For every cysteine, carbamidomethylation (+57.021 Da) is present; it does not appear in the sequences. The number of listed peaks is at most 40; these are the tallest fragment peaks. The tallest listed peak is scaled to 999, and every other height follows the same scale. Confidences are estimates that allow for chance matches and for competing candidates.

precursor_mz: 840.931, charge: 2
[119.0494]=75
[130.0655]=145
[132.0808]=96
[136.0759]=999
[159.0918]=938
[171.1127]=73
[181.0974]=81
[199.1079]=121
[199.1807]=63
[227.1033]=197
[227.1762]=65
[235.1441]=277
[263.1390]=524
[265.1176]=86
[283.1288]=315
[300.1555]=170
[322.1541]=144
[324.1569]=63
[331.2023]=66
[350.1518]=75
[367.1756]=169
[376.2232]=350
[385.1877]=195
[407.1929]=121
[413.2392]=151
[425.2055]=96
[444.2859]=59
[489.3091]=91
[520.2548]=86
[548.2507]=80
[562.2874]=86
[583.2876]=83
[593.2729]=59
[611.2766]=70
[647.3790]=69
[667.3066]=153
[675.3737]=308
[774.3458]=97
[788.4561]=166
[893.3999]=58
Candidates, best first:
  YVLLGEIPEPTWYT	0.99
Monoisotopic mass: 1679.8447 Da; Share of listed intensity explained: 87%; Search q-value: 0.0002; Protein: Dibenzothiophene desulfurization enzyme C (BJF96_g8275, A0A2J8BUJ7); Species: Verticillium dahliae; Order taken from the database: Y1-V2, G5-E6, P8-E9, P10-W12, Y13-T14
Interpreted peaks:
[119.0494]=75 = n/a
[130.0655]=145 = n/a
[132.0808]=96 = n/a
[136.0759]=999 = immonium Y
[159.0918]=938 = immonium W
[171.1127]=73 = internal-LG
[181.0974]=81 = internal-PT-H2O
[199.1079]=121 = internal-PT
[199.1807]=63 = internal-LL-CO
[227.1033]=197 = internal-PE
[227.1762]=65 = internal-LL
[235.1441]=277 = a2
[263.1390]=524 = b2
[265.1176]=86 = y2-H2O
[283.1288]=315 = y2
[300.1555]=170 = internal-LGE
[322.1541]=144 = internal-WY-CO
[324.1569]=63 = internal-PEP
[331.2023]=66 = n/a
[350.1518]=75 = internal-WY
[367.1756]=169 = internal-PTW-H2O
[376.2232]=350 = b3
[385.1877]=195 = internal-PTW
[407.1929]=121 = n/a
[413.2392]=151 = internal-LLGE
[425.2055]=96 = internal-PEPT
[444.2859]=59 = n/a
[489.3091]=91 = b4
[520.2548]=86 = n/a
[548.2507]=80 = internal-PTWY
[562.2874]=86 = n/a
[583.2876]=83 = n/a
[593.2729]=59 = n/a
[611.2766]=70 = n/a
[647.3790]=69 = a6
[667.3066]=153 = y5
[675.3737]=308 = b6
[774.3458]=97 = internal-PEPTWY
[788.4561]=166 = b7
[893.3999]=58 = y7

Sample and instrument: organism=Verticillium dahliae JR2. Experimental condition: strain: JR2; material: mycelium; medium: potato dextrose medium; time: 5 days growth; extract: GFP-Trap pull-down eluate. Protease used: trypsin. Note that the instrument was Q Exactive HF. The software merged each recognised isotope cluster into one peak at charge 1.